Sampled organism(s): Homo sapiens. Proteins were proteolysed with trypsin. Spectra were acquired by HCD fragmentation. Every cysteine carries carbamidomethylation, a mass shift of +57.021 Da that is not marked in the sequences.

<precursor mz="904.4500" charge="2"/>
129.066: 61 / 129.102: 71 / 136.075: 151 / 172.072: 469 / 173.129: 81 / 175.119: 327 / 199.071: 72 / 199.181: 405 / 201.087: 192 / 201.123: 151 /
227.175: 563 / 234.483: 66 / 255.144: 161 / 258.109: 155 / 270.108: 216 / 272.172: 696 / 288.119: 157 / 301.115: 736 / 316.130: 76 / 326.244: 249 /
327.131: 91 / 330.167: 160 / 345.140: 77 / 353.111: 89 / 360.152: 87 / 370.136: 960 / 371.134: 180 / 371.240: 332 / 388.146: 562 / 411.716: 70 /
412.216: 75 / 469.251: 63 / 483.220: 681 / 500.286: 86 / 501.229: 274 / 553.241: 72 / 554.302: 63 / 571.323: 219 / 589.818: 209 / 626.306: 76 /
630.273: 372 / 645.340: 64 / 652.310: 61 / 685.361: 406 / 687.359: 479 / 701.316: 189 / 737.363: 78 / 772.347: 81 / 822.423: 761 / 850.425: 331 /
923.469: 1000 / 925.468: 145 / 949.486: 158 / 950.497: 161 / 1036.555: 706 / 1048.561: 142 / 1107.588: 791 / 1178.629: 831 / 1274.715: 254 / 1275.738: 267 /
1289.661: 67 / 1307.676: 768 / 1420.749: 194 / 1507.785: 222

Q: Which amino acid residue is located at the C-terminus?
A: It is arginine (R).

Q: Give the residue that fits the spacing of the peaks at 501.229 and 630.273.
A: A difference of 129.044 is observed; it matches glutamate (E), residue mass 129.043.

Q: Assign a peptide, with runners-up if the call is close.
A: {"(+43.01)-GAESLEAALTHNAEVPR": "99%"}

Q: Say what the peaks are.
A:
172.072 → b2
173.129 → internal SL-CO
175.119 → y1
201.087 → internal AE
201.123 → internal SL
255.144 → y2-NH3
270.108 → internal AES-H2O
272.172 → y2
288.119 → internal AES
301.115 → b3
330.167 → internal ESL
360.152 → a4
370.136 → b4-H2O
371.240 → y3
388.146 → b4
483.220 → b5-H2O
500.286 → y4
501.229 → b5
554.302 → y10++
571.323 → y5
589.818 → y11++
630.273 → b6
645.340 → y12-H2O++
685.361 → y6
701.316 → b7
772.347 → b8
822.423 → y7
923.469 → y8
1036.555 → y9
1107.588 → y10
1178.629 → y11
1289.661 → y12-H2O
1307.676 → y12
1420.749 → y13
1507.785 → y14

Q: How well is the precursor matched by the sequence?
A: Compared with the calculated m/z (904.4503), the error amounts to -0.3 ppm.